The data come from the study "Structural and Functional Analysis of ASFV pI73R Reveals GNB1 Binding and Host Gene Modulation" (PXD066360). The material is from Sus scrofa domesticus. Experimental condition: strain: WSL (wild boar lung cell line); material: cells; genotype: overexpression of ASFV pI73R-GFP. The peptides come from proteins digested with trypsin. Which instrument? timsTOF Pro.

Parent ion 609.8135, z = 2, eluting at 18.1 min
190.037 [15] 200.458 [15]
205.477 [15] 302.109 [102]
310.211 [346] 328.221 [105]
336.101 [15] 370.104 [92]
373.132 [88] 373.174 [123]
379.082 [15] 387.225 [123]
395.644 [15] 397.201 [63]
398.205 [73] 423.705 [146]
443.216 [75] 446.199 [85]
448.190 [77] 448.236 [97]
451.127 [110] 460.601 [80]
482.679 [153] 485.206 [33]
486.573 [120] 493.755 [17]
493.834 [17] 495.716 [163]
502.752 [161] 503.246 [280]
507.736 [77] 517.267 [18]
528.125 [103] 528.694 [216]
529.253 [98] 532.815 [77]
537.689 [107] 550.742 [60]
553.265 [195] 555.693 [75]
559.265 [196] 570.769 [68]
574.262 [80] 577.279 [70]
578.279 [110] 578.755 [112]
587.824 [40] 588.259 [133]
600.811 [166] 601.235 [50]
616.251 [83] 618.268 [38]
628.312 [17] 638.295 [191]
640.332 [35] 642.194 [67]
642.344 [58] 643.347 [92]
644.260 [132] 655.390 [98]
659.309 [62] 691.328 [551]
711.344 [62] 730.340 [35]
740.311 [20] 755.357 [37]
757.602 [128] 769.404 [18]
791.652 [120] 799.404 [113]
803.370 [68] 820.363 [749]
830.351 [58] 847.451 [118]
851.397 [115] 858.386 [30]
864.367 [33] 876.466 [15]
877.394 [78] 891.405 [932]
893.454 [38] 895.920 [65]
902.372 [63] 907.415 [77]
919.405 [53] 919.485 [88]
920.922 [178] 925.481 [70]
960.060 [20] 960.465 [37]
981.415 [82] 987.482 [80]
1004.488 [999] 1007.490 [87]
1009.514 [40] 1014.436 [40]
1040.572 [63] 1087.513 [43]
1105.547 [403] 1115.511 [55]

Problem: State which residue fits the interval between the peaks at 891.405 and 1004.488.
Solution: A gap of 113.083 fits leucine or isoleucine (L/I), residue mass 113.084.

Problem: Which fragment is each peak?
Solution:
448.236  y4+
577.279  y5+
691.328  y6+
820.363  y7+
891.405  y8+
446.199  y8++
1004.488  y9+
502.752  y9++
1105.547  y10+
553.265  y10++
328.221  b3+
642.344  b6+
559.265  y5-H2O+
987.482  y9-NH3+
1087.513  y10-H2O+
310.211  b3-H2O+
600.811  parent-H2O++
373.132  internal ENE

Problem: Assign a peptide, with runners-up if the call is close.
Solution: LTLAENEAETK (prob. 0.99)